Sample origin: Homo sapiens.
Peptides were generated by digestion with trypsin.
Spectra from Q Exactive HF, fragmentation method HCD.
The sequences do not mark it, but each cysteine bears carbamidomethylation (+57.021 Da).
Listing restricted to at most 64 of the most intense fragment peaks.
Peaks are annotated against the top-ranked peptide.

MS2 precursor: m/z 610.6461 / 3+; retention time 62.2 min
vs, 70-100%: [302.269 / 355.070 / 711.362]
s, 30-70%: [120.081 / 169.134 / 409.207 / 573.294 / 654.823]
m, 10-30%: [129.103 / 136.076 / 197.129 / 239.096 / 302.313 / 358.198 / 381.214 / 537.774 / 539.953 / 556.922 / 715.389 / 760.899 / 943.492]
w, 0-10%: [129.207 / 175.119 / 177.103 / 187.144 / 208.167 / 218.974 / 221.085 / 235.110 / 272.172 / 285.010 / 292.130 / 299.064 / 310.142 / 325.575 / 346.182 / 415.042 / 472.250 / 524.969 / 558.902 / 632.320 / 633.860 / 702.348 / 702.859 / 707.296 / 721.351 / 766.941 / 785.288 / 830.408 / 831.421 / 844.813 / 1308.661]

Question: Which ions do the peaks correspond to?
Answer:
715.389 y6
358.198 y6^2+
830.408 y7
943.492 y8
472.250 y8^2+
537.774 y9^2+
573.294 y10^2+
1308.661 y11
654.823 y11^2+
711.362 y12^2+
760.899 y13^2+
539.953 y14^3+
310.142 b3
409.207 b4
129.103 y1-18
702.348 y12-18^2+
702.859 y12-17^2+
292.130 b3-18
381.214 a4
136.076 immonium Y

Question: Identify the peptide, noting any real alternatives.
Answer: [Gln->pyro-Glu]-QTPVLYAMLDHSRSTK - 0.99